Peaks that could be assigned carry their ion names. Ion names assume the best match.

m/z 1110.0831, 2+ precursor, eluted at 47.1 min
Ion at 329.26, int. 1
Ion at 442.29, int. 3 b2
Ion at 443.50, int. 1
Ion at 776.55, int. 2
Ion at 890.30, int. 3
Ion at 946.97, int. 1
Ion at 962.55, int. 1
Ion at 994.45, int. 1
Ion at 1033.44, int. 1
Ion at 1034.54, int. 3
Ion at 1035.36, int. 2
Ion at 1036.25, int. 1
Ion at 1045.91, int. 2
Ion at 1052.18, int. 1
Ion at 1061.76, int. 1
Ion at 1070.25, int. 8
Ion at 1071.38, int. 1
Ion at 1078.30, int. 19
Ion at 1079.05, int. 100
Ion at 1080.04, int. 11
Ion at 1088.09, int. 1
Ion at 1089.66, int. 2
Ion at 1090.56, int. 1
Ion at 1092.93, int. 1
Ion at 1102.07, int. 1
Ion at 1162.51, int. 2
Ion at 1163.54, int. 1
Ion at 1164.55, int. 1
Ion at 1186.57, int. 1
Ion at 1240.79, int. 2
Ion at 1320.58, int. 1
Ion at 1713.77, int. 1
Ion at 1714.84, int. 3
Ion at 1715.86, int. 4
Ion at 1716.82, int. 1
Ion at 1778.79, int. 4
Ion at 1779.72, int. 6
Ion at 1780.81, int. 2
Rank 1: [TMT6plex]-VLPM[Oxidation]NTGVEAGETAC[Nethylmaleimide]K[TMT6plex]
ID confidence: 90%
Elemental formula: C89[13C]8H161N21[15N]2O31S2
Calculated monoisotopic mass: 2218.1379 Da
Explained intensity: 2%
Taxon: Mus musculus
Residues the ladder does not order: V1-L2, P3-K16

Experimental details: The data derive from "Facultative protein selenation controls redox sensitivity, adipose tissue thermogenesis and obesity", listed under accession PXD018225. The sample was taken from Mus musculus. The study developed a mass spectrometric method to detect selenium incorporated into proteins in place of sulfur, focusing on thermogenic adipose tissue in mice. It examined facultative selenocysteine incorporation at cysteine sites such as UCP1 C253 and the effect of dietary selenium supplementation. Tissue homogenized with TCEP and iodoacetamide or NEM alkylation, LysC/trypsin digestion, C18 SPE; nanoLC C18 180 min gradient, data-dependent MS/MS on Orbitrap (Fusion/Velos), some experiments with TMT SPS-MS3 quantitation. enzyme=trypsin. Acquisition: CID on LTQ Orbitrap Velos. Low-resolution MS/MS; allow 0.5 m/z on fragment masses.